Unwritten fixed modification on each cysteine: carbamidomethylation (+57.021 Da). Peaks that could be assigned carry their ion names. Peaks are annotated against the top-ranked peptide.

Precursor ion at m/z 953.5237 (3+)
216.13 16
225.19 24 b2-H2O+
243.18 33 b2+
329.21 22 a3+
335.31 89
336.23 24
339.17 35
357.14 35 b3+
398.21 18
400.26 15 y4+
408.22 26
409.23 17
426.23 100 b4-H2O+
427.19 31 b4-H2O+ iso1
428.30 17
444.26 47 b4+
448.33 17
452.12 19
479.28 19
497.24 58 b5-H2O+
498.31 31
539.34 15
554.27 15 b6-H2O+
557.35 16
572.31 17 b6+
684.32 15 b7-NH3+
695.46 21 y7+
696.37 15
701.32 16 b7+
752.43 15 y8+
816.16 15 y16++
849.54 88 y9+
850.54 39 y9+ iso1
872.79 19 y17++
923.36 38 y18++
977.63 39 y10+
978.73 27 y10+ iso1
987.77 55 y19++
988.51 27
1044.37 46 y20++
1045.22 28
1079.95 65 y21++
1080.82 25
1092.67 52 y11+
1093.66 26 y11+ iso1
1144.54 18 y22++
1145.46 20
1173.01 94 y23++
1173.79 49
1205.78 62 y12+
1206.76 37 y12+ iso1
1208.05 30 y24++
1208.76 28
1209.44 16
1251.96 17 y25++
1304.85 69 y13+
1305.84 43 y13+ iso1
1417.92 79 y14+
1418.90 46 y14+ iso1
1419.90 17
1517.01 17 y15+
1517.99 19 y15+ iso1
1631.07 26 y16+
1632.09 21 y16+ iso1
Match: (+27.99)-LTNSAGEAIETLNVIVLDKPGPPTGPVK
Chance of being right: 60%
Other possibilities: LT(+27.99)NSAGEAIETLNVIVLDKPGPPTGPVK [15%]

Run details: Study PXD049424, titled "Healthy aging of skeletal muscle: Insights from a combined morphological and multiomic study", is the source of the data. Organism(s): Homo sapiens. Conditions of this sample: material: skeletal muscle biopsy; clinical group: healthy (no neuromuscular disorder); extract: whole tissue protein lysate, tryptic digest. The protease used was trypsin. Setup: Orbitrap Fusion Lumos, HCD. Fragment m/z values are accurate only to about 0.5.